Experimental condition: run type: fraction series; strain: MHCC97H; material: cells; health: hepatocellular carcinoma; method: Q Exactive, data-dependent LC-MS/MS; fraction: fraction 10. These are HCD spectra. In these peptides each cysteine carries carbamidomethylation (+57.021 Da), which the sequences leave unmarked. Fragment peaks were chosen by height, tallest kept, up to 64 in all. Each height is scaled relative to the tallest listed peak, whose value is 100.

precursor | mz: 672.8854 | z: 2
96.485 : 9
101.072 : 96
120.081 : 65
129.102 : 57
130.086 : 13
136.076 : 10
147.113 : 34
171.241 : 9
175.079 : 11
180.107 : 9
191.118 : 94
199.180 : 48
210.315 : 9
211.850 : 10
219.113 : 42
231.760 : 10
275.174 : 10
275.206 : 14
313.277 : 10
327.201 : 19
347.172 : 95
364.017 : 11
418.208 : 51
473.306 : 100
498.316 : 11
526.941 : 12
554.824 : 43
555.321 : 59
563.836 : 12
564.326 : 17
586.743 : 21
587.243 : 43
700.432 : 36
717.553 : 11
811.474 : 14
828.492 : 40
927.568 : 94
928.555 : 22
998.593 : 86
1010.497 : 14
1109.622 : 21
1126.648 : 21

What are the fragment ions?
147.113  y1 +K
275.206  y2 +K
473.306  y4 +PT
700.432  y6 +NL
828.492  y7 +Q
927.568  y8 +V
998.593  y9 +A
1126.648  y10 +Q
563.836  y10^2+
219.113  b2 +AF
347.172  b3 +Q
418.208  b4 +A
129.102  y1-18
130.086  y1-17
811.474  y7-17
1109.622  y10-17
554.824  y10-18^2+
555.321  y10-17^2+
191.118  a2
327.201  int. PTK
101.072  immonium Q
120.081  immonium F

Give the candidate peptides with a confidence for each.
AFQAVQNLPTKK
Posterior probability: 0.99

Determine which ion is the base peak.
Ion y4 is the peak at m/z 473.306: the last 4 residues (PTKK), charge 1+.